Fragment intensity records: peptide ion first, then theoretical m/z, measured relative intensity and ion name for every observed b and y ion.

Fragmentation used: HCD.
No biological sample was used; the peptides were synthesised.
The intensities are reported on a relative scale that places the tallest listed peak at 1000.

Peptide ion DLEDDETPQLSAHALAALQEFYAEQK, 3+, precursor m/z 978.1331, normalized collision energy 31
add_peak(138.089, 10) "y2^2+"; add_peak(147.113, 65) "y1"; add_peak(229.118, 1000) "b2"; add_peak(275.171, 231) "y2"
add_peak(358.161, 286) "b3"; add_peak(404.214, 148) "y3"; add_peak(473.188, 136) "b4"; add_peak(475.251, 311) "y4"
add_peak(588.215, 112) "b5"; add_peak(638.314, 239) "y5"; add_peak(717.257, 86) "b6"; add_peak(785.383, 185) "y6"
add_peak(809.915, 58) "y14^2+"; add_peak(818.305, 94) "b7"; add_peak(888.949, 79) "y16^2+"; add_peak(914.425, 185) "y7"
add_peak(945.491, 55) "y17^2+"; add_peak(1009.521, 26) "y18^2+"; add_peak(1042.484, 197) "y8"; add_peak(1058.047, 794) "y19^2+"
add_peak(1108.571, 232) "y20^2+"; add_peak(1155.568, 156) "y9"; add_peak(1173.092, 93) "y21^2+"; add_peak(1226.605, 166) "y10"
add_peak(1230.606, 138) "y22^2+"; add_peak(1288.119, 236) "y23^2+"; add_peak(1297.642, 214) "y11"; add_peak(1352.641, 101) "y24^2+"
add_peak(1410.726, 120) "y12"; add_peak(1481.763, 103) "y13"; add_peak(1618.822, 85) "y14"; add_peak(1689.859, 22) "y15"
add_peak(1776.891, 44) "y16"

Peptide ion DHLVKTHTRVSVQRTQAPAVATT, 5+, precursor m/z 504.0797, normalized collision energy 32
add_peak(120.066, 837) "y1"; add_peak(127.050, 14) "b2^2+"; add_peak(221.113, 193) "y2"; add_peak(253.093, 698) "b2"
add_peak(366.177, 253) "b3"; add_peak(462.256, 28) "y5"; add_peak(465.246, 128) "b4"; add_peak(572.309, 32) "y11^2+"
add_peak(630.346, 36) "y7"; add_peak(653.361, 310) "b17^3+"; add_peak(685.712, 126) "b18^3+"; add_peak(694.388, 68) "b6"
add_peak(709.391, 1000) "b19^3+"; add_peak(742.414, 378) "b20^3+"; add_peak(766.093, 75) "b21^3+"; add_peak(1063.583, 94) "b19^2+"

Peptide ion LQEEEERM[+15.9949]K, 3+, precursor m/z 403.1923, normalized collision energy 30
add_peak(147.113, 299) "y1"; add_peak(242.150, 482) "b2"; add_peak(290.150, 206) "y4^2+"; add_peak(294.148, 130) "y2"
add_peak(354.671, 262) "y5^2+"; add_peak(419.192, 415) "y6^2+"; add_peak(450.249, 323) "y3"; add_peak(483.713, 1000) "y7^2+"
add_peak(547.743, 546) "y8^2+"; add_peak(579.292, 425) "y4"; add_peak(708.334, 567) "y5"; add_peak(837.377, 423) "y6"
add_peak(966.420, 113) "y7"

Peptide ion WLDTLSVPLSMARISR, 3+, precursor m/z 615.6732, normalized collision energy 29
add_peak(175.119, 20) "y1"; add_peak(300.171, 75) "b2"; add_peak(415.198, 24) "b3"; add_peak(515.795, 135) "y9^2+"
add_peak(565.329, 67) "y10^2+"; add_peak(608.845, 385) "y11^2+"; add_peak(629.329, 14) "b5"; add_peak(665.387, 171) "y12^2+"
add_peak(715.911, 293) "y13^2+"; add_peak(773.424, 1000) "y14^2+"; add_peak(829.967, 232) "y15^2+"; add_peak(1030.583, 19) "y9"

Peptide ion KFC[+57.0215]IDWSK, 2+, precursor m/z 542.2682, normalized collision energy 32
add_peak(147.113, 557) "y1"; add_peak(234.145, 554) "y2"; add_peak(276.171, 153) "b2"; add_peak(332.660, 10) "b5^2+"
add_peak(404.687, 30) "y6^2+"; add_peak(420.224, 742) "y3"; add_peak(436.201, 86) "b3"; add_peak(469.215, 9) "b7^2+"
add_peak(478.221, 32) "y7^2+"; add_peak(535.251, 347) "y4"; add_peak(549.285, 92) "b4"; add_peak(648.335, 258) "y5"
add_peak(664.312, 416) "b5"; add_peak(808.366, 928) "y6"; add_peak(850.392, 134) "b6"; add_peak(937.424, 126) "b7"
add_peak(955.434, 1000) "y7"

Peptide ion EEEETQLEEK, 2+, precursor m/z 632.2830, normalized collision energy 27
add_peak(147.113, 163) "y1"; add_peak(259.092, 585) "b2"; add_peak(276.155, 324) "y2"; add_peak(374.198, 33) "y6^2+"
add_peak(388.135, 78) "b3"; add_peak(405.198, 459) "y3"; add_peak(503.240, 41) "y8^2+"; add_peak(517.178, 26) "b4"
add_peak(518.282, 626) "y4"; add_peak(646.341, 422) "y5"; add_peak(746.284, 27) "b6"; add_peak(747.388, 1000) "y6"
add_peak(876.431, 597) "y7"; add_peak(1005.474, 719) "y8"; add_peak(1134.516, 25) "y9"

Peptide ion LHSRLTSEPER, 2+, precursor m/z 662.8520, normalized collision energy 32
add_peak(175.119, 810) "y1"; add_peak(251.150, 448) "b2"; add_peak(401.214, 1000) "y3"; add_peak(494.283, 80) "b4"
add_peak(537.781, 173) "y9^2+"; add_peak(606.310, 95) "y10^2+"; add_peak(718.337, 77) "y6"; add_peak(795.447, 104) "b7"
add_peak(831.421, 167) "y7"; add_peak(924.490, 729) "b8"; add_peak(1150.585, 388) "b10"

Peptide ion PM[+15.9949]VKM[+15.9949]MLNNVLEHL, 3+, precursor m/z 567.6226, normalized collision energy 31
add_peak(132.102, 272) "y1"; add_peak(245.095, 296) "b2"; add_peak(269.161, 1000) "y2"; add_peak(305.682, 41) "y5^2+"
add_peak(344.164, 214) "b3"; add_peak(375.671, 51) "b6^2+"; add_peak(398.203, 289) "y3"; add_peak(432.213, 116) "b7^2+"
add_peak(472.259, 63) "b4"; add_peak(489.234, 96) "b8^2+"; add_peak(511.287, 604) "y4"; add_peak(595.790, 271) "b10^2+"
add_peak(610.356, 259) "y5"; add_peak(652.332, 103) "b11^2+"; add_peak(679.352, 112) "y11^2+"; add_peak(716.853, 108) "b12^2+"
add_peak(724.399, 338) "y6"; add_peak(728.886, 184) "y12^2+"; add_peak(750.335, 72) "b6"; add_peak(802.404, 235) "y13^2+"
add_peak(838.442, 215) "y7"; add_peak(951.526, 76) "y8"

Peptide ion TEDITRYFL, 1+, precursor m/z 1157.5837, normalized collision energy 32
add_peak(346.124, 433) "b3"; add_peak(459.209, 98) "b4"; add_peak(716.357, 263) "b6"; add_peak(812.466, 1000) "y6"
add_peak(879.421, 104) "b7"; add_peak(927.493, 255) "y7"; add_peak(1026.489, 107) "b8"

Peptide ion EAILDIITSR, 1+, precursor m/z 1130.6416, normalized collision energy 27
add_peak(175.119, 99) "y1"; add_peak(262.151, 38) "y2"; add_peak(314.171, 22) "b3"; add_peak(363.199, 26) "y3"
add_peak(427.255, 27) "b4"; add_peak(476.283, 29) "y4"; add_peak(542.282, 152) "b5"; add_peak(589.367, 1000) "y5"
add_peak(655.366, 167) "b6"; add_peak(704.394, 36) "y6"; add_peak(768.450, 78) "b7"; add_peak(869.498, 40) "b8"
add_peak(1001.599, 170) "y9"

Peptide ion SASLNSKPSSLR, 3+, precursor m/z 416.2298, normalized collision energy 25
add_peak(159.076, 193) "b2"; add_peak(175.119, 13) "y1"; add_peak(246.108, 28) "b3"; add_peak(280.164, 44) "y5^2+"
add_peak(288.203, 3) "y2"; add_peak(344.211, 15) "y6^2+"; add_peak(344.685, 1) "b7^2+"; add_peak(359.193, 3) "b4"
add_peak(375.235, 7) "y3"; add_peak(387.727, 23) "y7^2+"; add_peak(444.749, 248) "y8^2+"; add_peak(462.267, 20) "y4"
add_peak(473.235, 3) "b5"; add_peak(501.291, 122) "y9^2+"; add_peak(544.807, 1000) "y10^2+"; add_peak(559.320, 356) "y5"
add_peak(580.325, 128) "y11^2+"; add_peak(687.415, 26) "y6"; add_peak(688.362, 1) "b7"; add_peak(774.447, 39) "y7"
add_peak(872.447, 3) "b9"; add_peak(888.490, 35) "y8"; add_peak(1001.574, 1) "y9"